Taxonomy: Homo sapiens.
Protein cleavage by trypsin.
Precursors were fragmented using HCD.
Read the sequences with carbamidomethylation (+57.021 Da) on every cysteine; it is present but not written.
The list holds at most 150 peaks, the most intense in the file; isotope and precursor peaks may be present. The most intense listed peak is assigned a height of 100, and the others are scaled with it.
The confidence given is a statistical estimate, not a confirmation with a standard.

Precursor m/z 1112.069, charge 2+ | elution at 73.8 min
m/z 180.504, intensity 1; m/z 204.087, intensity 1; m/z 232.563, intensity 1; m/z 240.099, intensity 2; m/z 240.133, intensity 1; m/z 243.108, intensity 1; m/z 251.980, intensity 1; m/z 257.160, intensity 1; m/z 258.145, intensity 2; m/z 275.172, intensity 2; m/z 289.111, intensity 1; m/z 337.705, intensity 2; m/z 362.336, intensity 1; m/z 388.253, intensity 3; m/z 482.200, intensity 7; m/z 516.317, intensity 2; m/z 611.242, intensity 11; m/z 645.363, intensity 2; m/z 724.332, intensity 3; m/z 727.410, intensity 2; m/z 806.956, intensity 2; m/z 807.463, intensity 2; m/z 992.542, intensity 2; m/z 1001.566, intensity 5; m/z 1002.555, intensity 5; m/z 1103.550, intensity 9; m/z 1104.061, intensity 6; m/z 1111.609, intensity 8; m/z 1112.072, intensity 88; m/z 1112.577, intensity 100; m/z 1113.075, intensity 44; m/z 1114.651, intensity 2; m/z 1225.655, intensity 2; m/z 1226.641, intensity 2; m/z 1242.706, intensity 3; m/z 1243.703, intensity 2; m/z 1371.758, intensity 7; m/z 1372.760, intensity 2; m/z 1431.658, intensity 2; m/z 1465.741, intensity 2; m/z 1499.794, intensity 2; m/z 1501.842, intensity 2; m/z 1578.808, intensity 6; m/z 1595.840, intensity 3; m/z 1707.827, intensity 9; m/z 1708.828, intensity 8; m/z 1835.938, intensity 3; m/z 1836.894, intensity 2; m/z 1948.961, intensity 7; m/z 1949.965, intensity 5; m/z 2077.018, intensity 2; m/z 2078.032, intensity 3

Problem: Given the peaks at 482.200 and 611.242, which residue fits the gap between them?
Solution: The interval measures 129.042 and matches glutamate (E), residue mass 129.043.

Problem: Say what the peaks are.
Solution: 1112.577 p^2 iso1, 1112.072 p^2, 1113.075 p^2 iso2, 611.242 b5, 1103.550 p-NH3^2, 1707.827 b14, 1708.828 b14 iso1, 1948.961 b16, 482.200 b4, 1371.758 y11, 1104.061 p-NH3^2 iso1, 1578.808 b13, 1949.965 b16 iso1, 1001.566 y8, 724.332 b6, 388.253 y3, 1242.706 y10, 2078.032 b17 iso1, 2077.018 b17, 258.145 y2-NH3, 1372.760 y11 iso1, 1499.794 y12, 1114.651 y9, 1243.703 y10 iso1, 807.463 y13^2 iso1, 806.956 y13^2, 992.542 y16^2, 645.363 y5, 275.172 y2, 516.317 y4, 240.099 b2, 257.160 y2-H2O, 243.108 QN internal

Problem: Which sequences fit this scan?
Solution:
1. (pyro)-QQNQELQEQLRSLEQLQK, almost certain